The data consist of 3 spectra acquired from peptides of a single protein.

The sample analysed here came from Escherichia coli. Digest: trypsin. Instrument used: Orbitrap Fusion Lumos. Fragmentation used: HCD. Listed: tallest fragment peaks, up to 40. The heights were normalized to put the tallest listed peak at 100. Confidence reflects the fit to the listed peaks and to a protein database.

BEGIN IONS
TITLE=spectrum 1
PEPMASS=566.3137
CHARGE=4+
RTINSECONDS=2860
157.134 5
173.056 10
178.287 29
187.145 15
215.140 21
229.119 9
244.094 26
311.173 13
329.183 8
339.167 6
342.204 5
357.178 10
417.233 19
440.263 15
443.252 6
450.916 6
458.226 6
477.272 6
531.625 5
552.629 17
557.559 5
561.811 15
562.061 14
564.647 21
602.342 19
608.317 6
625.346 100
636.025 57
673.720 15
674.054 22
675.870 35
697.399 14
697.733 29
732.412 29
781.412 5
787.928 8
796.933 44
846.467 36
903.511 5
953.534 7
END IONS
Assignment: GDALTLVELTPAQHFTKPPAR
Conf.: very strong
Could also be: none
Peak annotations:
625.346: y11^2+
636.025: y17^3+
796.933: y14^2+
846.467: y15^2+
675.870: y12^2+
697.733: y19^3+ M+1
732.412: y13^2+
244.094: b3
674.054: y18^3+ M+1
215.140: LT internal
564.647: y15^3+
417.233: y11^3+
602.342: y16^3+
187.145: LT-28 internal
673.720: y18^3+
440.263: y4
561.811: precursor-18^4+
562.061: precursor-17^4+
697.399: y19^3+
173.056: b2
357.178: b4
229.119: VE internal
787.928: y14-18^2+
329.183: a4
953.534: y8
339.167: b4-18
443.252: TLVE internal
458.226: b5
450.916: y12^3+
477.272: y8^2+
781.412: b8-18
342.204: LVE internal
531.625: y14^3+

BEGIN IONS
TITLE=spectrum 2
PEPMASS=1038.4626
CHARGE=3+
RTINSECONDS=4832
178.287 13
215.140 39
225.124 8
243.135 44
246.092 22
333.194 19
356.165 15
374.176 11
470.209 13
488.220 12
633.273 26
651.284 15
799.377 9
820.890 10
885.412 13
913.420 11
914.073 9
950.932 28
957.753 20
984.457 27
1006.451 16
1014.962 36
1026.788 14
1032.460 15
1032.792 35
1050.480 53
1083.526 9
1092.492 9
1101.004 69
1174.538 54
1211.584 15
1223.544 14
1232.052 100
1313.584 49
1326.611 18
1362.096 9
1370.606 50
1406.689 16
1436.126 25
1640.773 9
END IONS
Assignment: ELMNYDFTAQMENSLDQVANHEAEWK
Conf.: very strong
Could also be: none
Peak annotations:
1232.052: y21^2+
1101.004: y19^2+
1174.538: y20^2+
1050.480: y18^2+
1370.606: y23^2+
1313.584: y22^2+
243.135: b2
215.140: a2
1014.962: y17^2+
1032.792: precursor-17^3+
950.932: y16^2+
984.457: y8
633.273: b5-18
1436.126: y24^2+
246.092: MN internal
957.753: y24^3+
333.194: y2
1326.611: y11
1006.451: y17-17^2+
1032.460: precursor-18^3+
651.284: b5
356.165: b3-18
1211.584: y10
1223.544: y21-17^2+
885.412: y15^2+
470.209: b4-18
488.220: b4
374.176: b3
913.420: y7
820.890: y14^2+
799.377: y6
1083.526: y9
1362.096: y23-17^2+
1640.773: y14
914.073: y23^3+
1092.492: y19-17^2+
225.124: b2-18

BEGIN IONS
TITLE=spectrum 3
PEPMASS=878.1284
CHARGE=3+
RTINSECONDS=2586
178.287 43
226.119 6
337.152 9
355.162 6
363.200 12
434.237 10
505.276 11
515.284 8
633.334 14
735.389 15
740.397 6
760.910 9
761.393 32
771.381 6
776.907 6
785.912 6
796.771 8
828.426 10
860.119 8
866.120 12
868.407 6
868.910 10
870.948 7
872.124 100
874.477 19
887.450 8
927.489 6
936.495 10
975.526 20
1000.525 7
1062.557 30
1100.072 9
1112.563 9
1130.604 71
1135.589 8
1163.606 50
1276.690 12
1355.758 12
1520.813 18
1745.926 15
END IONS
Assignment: EDKPTTSKPGAPFITSTLQQAASTR
Conf.: very strong
Could also be: none
Peak annotations:
872.124: precursor-18^3+
1130.604: y22^2+
1163.606: y11
761.393: y7
1062.557: y10
975.526: y9
874.477: y8
1520.813: y14
735.389: b14^2+
1745.926: y17
633.334: y6
1276.690: y12
363.200: y3
505.276: y5
936.495: b18^2+
434.237: y4
760.910: y14^2+
1112.563: b11
1100.072: b21^2+
515.284: PTTSK internal
796.771: y23^3+
887.450: b8
1135.589: b22^2+
870.948: b17-18^2+
1000.525: b19^2+
355.162: b3-18
226.119: PGA internal
927.489: b18-18^2+
785.912: b15^2+
776.907: b15-18^2+

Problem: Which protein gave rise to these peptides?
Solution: DNA topoisomerase 1 (topA, P06612).

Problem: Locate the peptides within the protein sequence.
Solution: EDKPTTSKPGAPFITSTLQQAASTR (272-296), GDALTLVELTPAQHFTKPPAR (456-476), ELMNYDFTAQMENSLDQVANHEAEWK (536-561).

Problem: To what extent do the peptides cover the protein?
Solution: 72 of 865 amino acid residues (8%).